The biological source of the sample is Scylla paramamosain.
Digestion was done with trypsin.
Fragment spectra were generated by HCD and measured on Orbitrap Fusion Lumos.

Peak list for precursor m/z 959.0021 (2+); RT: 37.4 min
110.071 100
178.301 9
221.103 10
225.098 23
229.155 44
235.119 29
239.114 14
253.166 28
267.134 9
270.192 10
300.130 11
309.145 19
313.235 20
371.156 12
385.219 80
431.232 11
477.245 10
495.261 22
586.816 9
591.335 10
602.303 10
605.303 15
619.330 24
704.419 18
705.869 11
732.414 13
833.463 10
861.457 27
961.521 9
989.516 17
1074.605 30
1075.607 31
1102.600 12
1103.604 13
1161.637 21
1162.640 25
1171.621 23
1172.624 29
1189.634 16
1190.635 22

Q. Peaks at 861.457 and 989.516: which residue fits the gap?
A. The step is 128.059; glutamine (Q) has residue mass 128.059 and matches it.

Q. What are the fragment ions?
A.
110.071: H immonium
221.103: int. HT-18
225.098: int. SH
229.155: y2
235.119: int. PH
239.114: int. HT
253.166: b2-17
270.192: b2
385.219: b3
477.245: int. PHLE
495.261: b8^2
591.335: a5
602.303: b5-17
605.303: int. PHLEQ
619.330: b5
704.419: a6
732.414: b6
833.463: a7
861.457: b7
961.521: a8
989.516: b8
1074.605: a9
1075.607: a9+i
1102.600: b9
1103.604: b9+i
1161.637: a10
1162.640: a10+i
1171.621: b10-18
1172.624: b10-18+i
1189.634: b10
1190.635: b10+i

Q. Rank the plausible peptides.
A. IRDPHLEQLSHTFNPL
ID confidence: 99%

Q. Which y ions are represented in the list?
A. y2.

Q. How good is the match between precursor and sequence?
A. The computed m/z is 959.0025; the error is therefore -0.4 ppm.